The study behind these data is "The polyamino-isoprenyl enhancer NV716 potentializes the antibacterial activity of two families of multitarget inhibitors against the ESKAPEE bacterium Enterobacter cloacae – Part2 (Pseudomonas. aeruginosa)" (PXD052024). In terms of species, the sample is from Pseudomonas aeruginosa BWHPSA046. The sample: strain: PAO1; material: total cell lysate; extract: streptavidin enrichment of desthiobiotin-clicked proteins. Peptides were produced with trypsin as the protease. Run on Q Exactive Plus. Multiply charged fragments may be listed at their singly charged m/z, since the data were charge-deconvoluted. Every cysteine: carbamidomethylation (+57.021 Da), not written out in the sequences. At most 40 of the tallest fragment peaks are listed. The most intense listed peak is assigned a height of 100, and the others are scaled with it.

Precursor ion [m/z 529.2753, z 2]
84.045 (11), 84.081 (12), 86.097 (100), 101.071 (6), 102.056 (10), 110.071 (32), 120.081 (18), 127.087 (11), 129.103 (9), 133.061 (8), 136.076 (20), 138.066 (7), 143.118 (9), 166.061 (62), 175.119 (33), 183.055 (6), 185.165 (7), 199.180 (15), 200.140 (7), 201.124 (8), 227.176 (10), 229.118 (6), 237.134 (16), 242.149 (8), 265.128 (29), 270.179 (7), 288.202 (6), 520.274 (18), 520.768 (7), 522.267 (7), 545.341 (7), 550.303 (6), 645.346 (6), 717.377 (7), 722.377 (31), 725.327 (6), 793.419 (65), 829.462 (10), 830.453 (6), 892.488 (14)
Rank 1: [+27.9949]-HVASLFAER (85%)
PTMs: formylation on the N-terminus
Marked peaks:
imm(E-H2O)	84.045
imm(L/I)	86.097
imm(E)	102.056
imm(H)	110.071
imm(F)	120.081
a1	138.066
b1	166.061
y1	175.119
SL internal	201.124
a2	237.134
b2	265.128
precursor-H2O 2+	520.274
y4	522.267
y6	722.377
y7	793.419
y8	892.488